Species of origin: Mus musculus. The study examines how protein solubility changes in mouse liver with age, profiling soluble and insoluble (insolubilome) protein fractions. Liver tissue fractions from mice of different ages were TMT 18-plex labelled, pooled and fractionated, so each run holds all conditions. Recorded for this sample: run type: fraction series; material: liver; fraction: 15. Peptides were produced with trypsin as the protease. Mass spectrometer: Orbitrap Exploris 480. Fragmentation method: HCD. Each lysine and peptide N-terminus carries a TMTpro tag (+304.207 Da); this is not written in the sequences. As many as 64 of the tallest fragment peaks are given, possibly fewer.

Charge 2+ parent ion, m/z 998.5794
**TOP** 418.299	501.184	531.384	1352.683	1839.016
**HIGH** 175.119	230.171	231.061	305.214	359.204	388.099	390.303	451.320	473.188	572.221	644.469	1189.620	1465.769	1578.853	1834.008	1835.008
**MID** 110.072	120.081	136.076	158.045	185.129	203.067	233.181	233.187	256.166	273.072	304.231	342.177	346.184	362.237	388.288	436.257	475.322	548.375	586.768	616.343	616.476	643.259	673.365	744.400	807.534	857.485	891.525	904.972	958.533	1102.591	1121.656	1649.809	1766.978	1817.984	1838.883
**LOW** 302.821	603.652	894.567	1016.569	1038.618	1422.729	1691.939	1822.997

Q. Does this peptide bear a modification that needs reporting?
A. No, none.

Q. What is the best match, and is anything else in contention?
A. LLIYSGSTLQSGIPSR (confidence 99%)

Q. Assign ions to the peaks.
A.
| m/z | ion |
|---|---|
| 136.076 | imm(Y) |
| 175.119 | y(1) |
| 305.214 | whole tag |
| 342.177 | y(3)-NH3 |
| 359.204 | y(3) |
| 390.303 | a(1) |
| 418.299 | b(1) |
| 531.384 | b(2) |
| 616.343 | y(6) |
| 616.476 | a(3) |
| 644.469 | b(3) |
| 744.400 | y(7) |
| 807.534 | b(4) |
| 857.485 | y(8) |
| 894.567 | b(5) |
| 958.533 | y(9) |
| 1038.618 | b(7) |
| 1102.591 | y(11) |
| 1121.656 | b(8)-H2O |
| 1189.620 | y(12) |
| 1352.683 | y(13) |
| 1465.769 | y(14) |
| 1578.853 | y(15) |